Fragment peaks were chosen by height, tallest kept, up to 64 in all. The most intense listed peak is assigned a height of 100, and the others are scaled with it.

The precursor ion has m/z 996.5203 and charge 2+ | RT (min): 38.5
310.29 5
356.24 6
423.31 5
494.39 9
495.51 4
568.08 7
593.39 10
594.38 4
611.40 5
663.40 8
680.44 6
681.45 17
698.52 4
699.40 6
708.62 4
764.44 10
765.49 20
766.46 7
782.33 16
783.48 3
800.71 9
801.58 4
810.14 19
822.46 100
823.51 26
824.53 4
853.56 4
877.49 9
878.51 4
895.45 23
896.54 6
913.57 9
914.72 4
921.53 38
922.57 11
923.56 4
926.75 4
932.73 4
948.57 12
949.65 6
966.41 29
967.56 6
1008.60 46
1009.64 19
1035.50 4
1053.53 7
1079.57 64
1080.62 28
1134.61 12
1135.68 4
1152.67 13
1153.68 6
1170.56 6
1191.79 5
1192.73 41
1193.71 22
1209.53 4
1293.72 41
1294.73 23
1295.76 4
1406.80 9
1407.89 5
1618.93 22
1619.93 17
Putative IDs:
1. AGGTSPDLTLASVGGDVALYK [confident, 99%]
Mods: none
Cleavages seen: 15 of 20
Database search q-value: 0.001
Protein match: Uncharacterized protein (MXAN_6751, Q1CXK5)
Residues: 250-270
Order taken from the database: A1-G2, G3-T4, P6-D7, G15-D16, Y20-K21
Fragment assignments: 822.46 = y8+, 1079.57 = y11+, 1008.60 = y10+, 1293.72 = y13+, 1192.73 = y12+, 921.53 = y9+, 966.41 = b11-H2O+, 1080.62 = y11+ 13C, 823.51 = y8+ 13C, 1294.73 = y13+ 13C, 895.45 = b10-H2O+, 1193.71 = y12+ 13C, 1618.93 = y16+, 765.49 = y7+, 810.14 = y16++, 1009.64 = y10+ 13C, 681.45 = b8-H2O+, 1619.93 = y16+ 13C, 782.33 = b9-H2O+, 1152.67 = b13-H2O+, 922.57 = y9+ 13C, 593.39 = y5+, 913.57 = b10+, 494.39 = y4+, 1406.80 = y14+, 766.46 = y7+ 13C, 1053.53 = b12-H2O+, 699.40 = b8+, 356.24 = b5-H2O+, 1170.56 = b13+, 1153.68 = b13-H2O+ 13C, 967.56 = b11-H2O+ 13C, 896.54 = b10-H2O+ 13C, 310.29 = y2+, 423.31 = y3+, 1407.89 = y14+ 13C, 853.56 = y17++, 594.38 = y5+ 13C, 1209.53 = b14-H2O+, 932.73 = y19++, 914.72 = b10+ 13C, 783.48 = b9-H2O+ 13C

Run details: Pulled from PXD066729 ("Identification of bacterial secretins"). Recorded for this sample: organism: Microcoleus autumnalis (Phormidium autumnale); material: cell envelope. Protease: trypsin. Fragmentation by CID; spectra measured on LTQ Orbitrap Elite. Fragment tolerance: 0.5 m/z.